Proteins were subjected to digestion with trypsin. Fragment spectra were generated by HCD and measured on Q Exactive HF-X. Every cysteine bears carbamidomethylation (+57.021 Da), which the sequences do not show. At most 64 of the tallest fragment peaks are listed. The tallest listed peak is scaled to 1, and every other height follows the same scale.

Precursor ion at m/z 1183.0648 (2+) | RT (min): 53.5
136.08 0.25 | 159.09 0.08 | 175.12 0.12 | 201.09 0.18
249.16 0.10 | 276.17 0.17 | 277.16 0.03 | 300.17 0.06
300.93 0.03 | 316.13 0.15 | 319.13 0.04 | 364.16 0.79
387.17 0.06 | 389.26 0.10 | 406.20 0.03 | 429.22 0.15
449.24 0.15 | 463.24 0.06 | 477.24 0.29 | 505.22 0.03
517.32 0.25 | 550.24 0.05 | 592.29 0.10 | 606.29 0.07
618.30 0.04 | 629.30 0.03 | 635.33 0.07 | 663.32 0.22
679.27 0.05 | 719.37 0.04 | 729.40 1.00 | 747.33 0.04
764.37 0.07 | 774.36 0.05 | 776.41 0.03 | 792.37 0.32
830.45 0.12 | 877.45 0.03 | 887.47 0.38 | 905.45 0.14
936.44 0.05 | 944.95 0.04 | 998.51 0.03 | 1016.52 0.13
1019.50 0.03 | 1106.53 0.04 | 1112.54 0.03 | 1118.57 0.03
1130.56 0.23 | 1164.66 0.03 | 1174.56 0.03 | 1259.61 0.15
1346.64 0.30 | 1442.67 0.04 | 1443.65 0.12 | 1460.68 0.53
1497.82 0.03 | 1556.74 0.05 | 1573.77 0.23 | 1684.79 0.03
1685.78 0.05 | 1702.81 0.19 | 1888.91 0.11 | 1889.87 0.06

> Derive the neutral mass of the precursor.
From (m/z − 1.00728) × 2 we get 2364.115 Da.

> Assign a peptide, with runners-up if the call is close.
AEYIWEINSENEGTPDQLTR
Chance of being right: 99%
Other contenders: n/a

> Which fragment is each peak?
imm Y at 136.08, imm W at 159.09, y1 at 175.12, b2 at 201.09, YI-CO internal at 249.16, y2 at 276.17, YI internal at 277.16, IW internal at 300.17, WE internal at 316.13, b3 at 364.16, y3 at 389.26, EYI internal at 406.20, IWE internal at 429.22, a4 at 449.24, YIW internal at 463.24, b4 at 477.24, y4 at 517.32, EYIW internal at 592.29, a5 at 635.33, b5 at 663.32, y6 at 729.40, a6 at 764.37, b6-H2O at 774.36, b6 at 792.37, y7 at 830.45, y8 at 887.47, b7 at 905.45, y16-NH3^2 at 936.44, y16^2 at 944.95, y9-H2O at 998.51, y9 at 1016.52, b8 at 1019.50, b9 at 1106.53, y10-H2O at 1112.54, y10 at 1130.56, p-NH3^2 at 1174.56, y11 at 1259.61, y12 at 1346.64, y13-H2O at 1442.67, y13-NH3 at 1443.65, y13 at 1460.68, y14-NH3 at 1556.74, y14 at 1573.77, y15-NH3 at 1685.78, y15 at 1702.81, y16 at 1888.91

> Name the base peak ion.
m/z 729.40 is y6: the last 6 residues (PDQLTR), charge 1+.

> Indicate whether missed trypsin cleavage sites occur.
No missed cleavages.

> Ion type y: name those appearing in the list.
y1, y2, y3, y4, y6, y7, y8, y9, y10, y11, y12, y13, y14, y15 and y16.